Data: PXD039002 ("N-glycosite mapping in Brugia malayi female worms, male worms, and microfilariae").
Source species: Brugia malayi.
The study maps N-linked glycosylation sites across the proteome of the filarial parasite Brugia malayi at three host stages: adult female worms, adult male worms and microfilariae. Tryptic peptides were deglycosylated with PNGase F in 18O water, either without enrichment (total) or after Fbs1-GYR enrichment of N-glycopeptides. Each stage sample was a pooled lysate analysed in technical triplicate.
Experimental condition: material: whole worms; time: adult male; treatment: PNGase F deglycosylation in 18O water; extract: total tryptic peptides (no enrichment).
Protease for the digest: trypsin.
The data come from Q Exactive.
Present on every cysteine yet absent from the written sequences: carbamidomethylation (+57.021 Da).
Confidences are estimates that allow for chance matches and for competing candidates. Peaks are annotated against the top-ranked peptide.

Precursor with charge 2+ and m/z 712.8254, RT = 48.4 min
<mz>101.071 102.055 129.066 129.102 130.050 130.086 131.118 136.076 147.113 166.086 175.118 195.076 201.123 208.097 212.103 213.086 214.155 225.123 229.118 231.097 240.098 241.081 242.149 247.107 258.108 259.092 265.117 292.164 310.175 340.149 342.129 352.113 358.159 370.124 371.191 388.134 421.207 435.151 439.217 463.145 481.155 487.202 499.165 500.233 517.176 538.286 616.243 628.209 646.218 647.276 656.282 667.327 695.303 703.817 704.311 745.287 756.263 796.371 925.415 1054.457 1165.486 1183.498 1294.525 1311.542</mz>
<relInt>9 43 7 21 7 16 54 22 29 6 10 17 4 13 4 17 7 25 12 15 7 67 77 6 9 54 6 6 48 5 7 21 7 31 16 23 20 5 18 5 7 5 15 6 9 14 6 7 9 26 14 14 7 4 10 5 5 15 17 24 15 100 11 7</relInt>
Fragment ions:
* 101.071 = imm. Q
* 102.055 = imm. E
* 129.102 = y1-H2O
* 130.086 = y1-NH3
* 136.076 = imm. Y
* 147.113 = y1
* 201.123 = int(EV-CO)
* 214.155 = a2
* 225.123 = b2-NH3
* 229.118 = int(EV)
* 231.097 = int(EE-CO)
* 240.098 = int(QE-H2O)
* 241.081 = int(EE-H2O)
* 242.149 = b2
* 258.108 = int(QE)
* 259.092 = int(EE)
* 292.164 = y2-H2O
* 310.175 = y2
* 340.149 = int(EEV-H2O)
* 358.159 = int(EEV)
* 370.124 = int(EEE-H2O)
* 371.191 = b3
* 388.134 = int(EEE)
* 421.207 = y3-H2O
* 439.217 = y3
* 487.202 = int(EEEV)
* 500.233 = b4
* 517.176 = int(EEEE)
* 538.286 = y4
* 647.276 = y10-H2O²⁺
* 656.282 = y10²⁺
* 667.327 = y5
* 703.817 = prec-H2O²⁺
* 704.311 = prec-NH3²⁺
* 796.371 = y6
* 925.415 = y7
* 1054.457 = y8
* 1165.486 = y9-H2O
* 1183.498 = y9
* 1294.525 = y10-NH3
Rank 1: IQEEEEEVEYK (highly likely)
Modified residues: none
Chemical formula: C61H93N13O26
Mass error: +0.5 ppm
Cleavages seen: 10 of 10
Order not shown by the fragments: none